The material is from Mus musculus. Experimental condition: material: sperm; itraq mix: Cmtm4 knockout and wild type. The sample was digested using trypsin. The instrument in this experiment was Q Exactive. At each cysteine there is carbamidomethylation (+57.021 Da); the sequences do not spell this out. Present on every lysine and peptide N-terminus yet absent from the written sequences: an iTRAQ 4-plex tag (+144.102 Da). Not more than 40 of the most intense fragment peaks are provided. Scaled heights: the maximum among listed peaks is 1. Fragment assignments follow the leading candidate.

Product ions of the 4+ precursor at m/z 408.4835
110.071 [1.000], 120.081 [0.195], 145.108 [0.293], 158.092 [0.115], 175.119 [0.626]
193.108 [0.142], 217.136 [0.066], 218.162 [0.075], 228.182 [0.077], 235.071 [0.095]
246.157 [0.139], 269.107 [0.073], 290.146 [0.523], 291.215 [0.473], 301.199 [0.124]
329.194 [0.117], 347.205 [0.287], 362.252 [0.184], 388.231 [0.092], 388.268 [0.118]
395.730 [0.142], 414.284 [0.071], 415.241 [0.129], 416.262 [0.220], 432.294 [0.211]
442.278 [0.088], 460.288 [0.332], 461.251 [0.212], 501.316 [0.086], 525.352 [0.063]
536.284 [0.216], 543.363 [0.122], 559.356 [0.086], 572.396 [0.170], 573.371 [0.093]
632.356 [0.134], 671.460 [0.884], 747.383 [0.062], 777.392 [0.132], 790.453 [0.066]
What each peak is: 110.071 H immonium | 145.108 whole tag | 158.092 y1-NH3 | 175.119 y1 | 218.162 a1 | 246.157 b1 | 269.107 int. HM | 290.146 y2 | 329.194 b2-H2O | 347.205 b2 | 388.231 int. KD | 395.730 y5++ | 432.294 a3 | 442.278 b3-H2O | 460.288 b3 | 461.251 y6++ | 501.316 int. LKD | 573.371 b4 | 632.356 int. MLKD | 790.453 y5
Peptide call: TTLLHMLKDDR (prob. 99%)
PTMs: only the fixed ones; Error: -4.1 ppm; Intensity explained: 56%; Bonds covered: 8 of 10; Precursor neutral mass: 1629.905 Da